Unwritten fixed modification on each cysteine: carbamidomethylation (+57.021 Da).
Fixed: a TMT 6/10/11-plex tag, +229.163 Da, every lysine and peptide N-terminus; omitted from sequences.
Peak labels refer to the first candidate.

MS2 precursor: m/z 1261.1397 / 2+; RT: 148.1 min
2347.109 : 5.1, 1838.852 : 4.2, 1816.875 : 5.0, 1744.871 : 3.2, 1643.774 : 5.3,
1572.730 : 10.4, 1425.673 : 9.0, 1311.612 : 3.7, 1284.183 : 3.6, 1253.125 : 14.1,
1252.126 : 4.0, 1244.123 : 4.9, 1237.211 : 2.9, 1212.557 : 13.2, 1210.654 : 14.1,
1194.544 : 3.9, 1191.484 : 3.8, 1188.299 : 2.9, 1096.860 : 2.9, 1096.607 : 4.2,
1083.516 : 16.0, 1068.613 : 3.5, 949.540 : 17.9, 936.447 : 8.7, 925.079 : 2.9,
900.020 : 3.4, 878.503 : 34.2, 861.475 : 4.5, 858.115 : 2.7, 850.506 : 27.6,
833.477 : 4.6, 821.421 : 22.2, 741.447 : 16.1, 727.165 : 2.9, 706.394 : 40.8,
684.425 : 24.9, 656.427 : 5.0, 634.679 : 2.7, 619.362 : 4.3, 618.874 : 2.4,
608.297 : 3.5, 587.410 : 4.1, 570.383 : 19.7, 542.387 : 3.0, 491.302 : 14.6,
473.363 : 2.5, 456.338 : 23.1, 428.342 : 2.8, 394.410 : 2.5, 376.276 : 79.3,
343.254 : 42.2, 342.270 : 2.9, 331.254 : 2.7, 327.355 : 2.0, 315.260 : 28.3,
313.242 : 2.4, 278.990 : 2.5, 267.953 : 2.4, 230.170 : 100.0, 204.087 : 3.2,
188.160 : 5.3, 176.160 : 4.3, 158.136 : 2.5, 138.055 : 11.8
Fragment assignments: 230.170 whole tag; 315.260 a1; 343.254 b1; 376.276 y1; 428.342 a2; 456.338 b2; 491.302 y2; 542.387 a3; 570.383 b3; 619.362 y3; 656.427 a4; 684.425 b4; 706.394 y4; 741.447 b5; 821.421 y5; 850.506 a6; 861.475 b6-17; 878.503 b6; 936.447 y6; 949.540 b7; 1068.613 a8; 1083.516 y7; 1096.607 b8; 1194.544 y8-18; 1210.654 b9; 1212.557 y8; 1252.126 prec-18^2; 1425.673 y10; 1572.730 y11; 1643.774 y12
Likeliest peptide: ILNNGHAFNVEFDDSQDK (confidence 0.99)
Elemental formula: C105[13C]8H171N27[15N]2O36
Theoretical neutral mass: 2520.2651 Da
Bond coverage: 17 of 17
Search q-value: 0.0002
Protein match: Carbonic anhydrase 2 (CA2, P00918)
Protein's organism: Homo sapiens
Residues the ladder does not order: none

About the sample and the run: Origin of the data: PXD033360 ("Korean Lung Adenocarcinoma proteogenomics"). The specimen is from Homo sapiens. Experimental condition: material: lung tissue; clinical group: never-smoker lung adenocarcinoma without EGFR or ALK alteration; extract: tryptic peptides, high-pH reversed-phase fraction, global proteome; fraction: 16. Peptides were produced with trypsin as the protease. The instrument in this experiment was Q Exactive; ions were fragmented by HCD.